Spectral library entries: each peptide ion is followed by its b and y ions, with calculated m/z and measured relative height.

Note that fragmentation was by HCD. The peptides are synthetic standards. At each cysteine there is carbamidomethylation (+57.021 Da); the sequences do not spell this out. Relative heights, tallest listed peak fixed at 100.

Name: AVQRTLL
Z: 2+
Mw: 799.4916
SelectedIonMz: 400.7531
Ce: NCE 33
peakList:
- [132.102, 11, "y1"]
- [171.113, 13, "b2"]
- [228.140, 1, "b4^2"]
- [245.186, 2, "y2"]
- [278.664, 1, "b5^2"]
- [455.272, 7, "b4"]
- [502.335, 13, "y4"]
- [556.320, 12, "b5"]
- [630.393, 100, "y5"]
- [669.404, 6, "b6"]
- [729.462, 8, "y6"]

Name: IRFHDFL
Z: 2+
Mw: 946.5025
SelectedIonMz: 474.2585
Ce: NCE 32
peakList:
- [132.102, 4, "y1"]
- [270.192, 5, "b2"]
- [277.664, 15, "b4^2"]
- [279.170, 8, "y2"]
- [335.177, 100, "b5^2"]
- [408.711, 11, "b6^2"]
- [417.261, 2, "b3"]
- [417.716, 5, "y6^2"]
- [554.320, 15, "b4"]
- [669.347, 42, "b5"]
- [816.415, 4, "b6"]
- [834.426, 4, "y6"]

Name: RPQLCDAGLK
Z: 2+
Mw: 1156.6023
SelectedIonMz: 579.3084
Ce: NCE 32
peakList:
- [147.113, 100, "y1"]
- [254.161, 10, "b2"]
- [260.197, 19, "y2"]
- [317.218, 19, "y3"]
- [382.220, 4, "b3"]
- [385.684, 10, "b6^2"]
- [388.255, 89, "y4"]
- [421.203, 10, "b7^2"]
- [449.714, 11, "b8^2"]
- [495.304, 6, "b4"]
- [501.258, 4, "y9^2"]
- [503.282, 3, "y5"]
- [506.256, 2, "b9^2"]
- [655.334, 5, "b5"]
- [663.313, 2, "y6"]
- [770.361, 93, "b6"]
- [776.397, 3, "y7"]
- [841.398, 11, "b7"]
- [898.420, 72, "b8"]
- [904.456, 1, "y8"]
- [1001.508, 8, "y9"]
- [1011.504, 59, "b9"]